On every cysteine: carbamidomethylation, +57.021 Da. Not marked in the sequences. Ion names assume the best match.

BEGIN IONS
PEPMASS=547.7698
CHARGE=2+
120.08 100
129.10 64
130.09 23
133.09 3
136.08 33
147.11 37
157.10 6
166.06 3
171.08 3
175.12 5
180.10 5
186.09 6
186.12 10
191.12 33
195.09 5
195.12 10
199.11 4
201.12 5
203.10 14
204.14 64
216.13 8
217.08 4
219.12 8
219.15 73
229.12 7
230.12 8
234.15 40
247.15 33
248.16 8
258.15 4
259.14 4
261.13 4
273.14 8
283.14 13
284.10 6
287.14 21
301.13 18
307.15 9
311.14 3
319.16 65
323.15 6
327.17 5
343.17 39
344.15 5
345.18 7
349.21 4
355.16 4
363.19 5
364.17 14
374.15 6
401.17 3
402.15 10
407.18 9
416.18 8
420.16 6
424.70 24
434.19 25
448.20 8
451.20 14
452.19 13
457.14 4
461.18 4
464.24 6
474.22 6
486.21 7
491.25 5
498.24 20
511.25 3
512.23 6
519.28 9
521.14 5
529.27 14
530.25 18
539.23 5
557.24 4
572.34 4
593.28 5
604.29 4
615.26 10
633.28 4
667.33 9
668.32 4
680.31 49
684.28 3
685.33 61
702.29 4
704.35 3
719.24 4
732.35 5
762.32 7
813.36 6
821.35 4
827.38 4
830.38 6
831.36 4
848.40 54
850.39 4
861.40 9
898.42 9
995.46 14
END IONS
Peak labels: 147.11 y1 +K | 234.15 y2 +S | 363.19 y3 +E | 491.25 y4 +Q | 685.33 y6 +HG | 343.17 y6 2+ | 848.40 y7 +Y | 424.70 y7 2+ | 995.46 y8 +F | 498.24 y8 2+ | 247.15 b2 +VF | 604.29 b5 +YHG | 732.35 b6 +Q | 861.40 b7 +E | 129.10 y1-H2O | 130.09 y1-NH3 | 216.13 y2-H2O | 345.18 y3-H2O | 474.22 y4-NH3 | 667.33 y6-H2O | 830.38 y7-H2O | 831.36 y7-NH3 | 529.27 b4-H2O | 219.15 a2 | 186.09 internal GQ | 195.09 internal HG | 217.08 internal ES | 283.14 internal FY-CO | 311.14 internal FY | 323.15 internal HGQ | 448.20 internal FYH | 452.19 internal HGQE | 120.08 imm(F) | 136.08 imm(Y)
Sequence: VFYHGQESK (secure)
Modifications: none | Calculated monoisotopic mass: 1093.5193 Da | Mass error: +5.3 ppm | Backbone bonds with an ion: 7 of 8 | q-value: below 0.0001 | Stretches of unproven order: H4-G5

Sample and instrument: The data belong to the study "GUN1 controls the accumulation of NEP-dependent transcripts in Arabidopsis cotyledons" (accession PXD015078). Derived from Arabidopsis thaliana. Digestion protease: trypsin. Measurements were performed with Q Exactive as the instrument.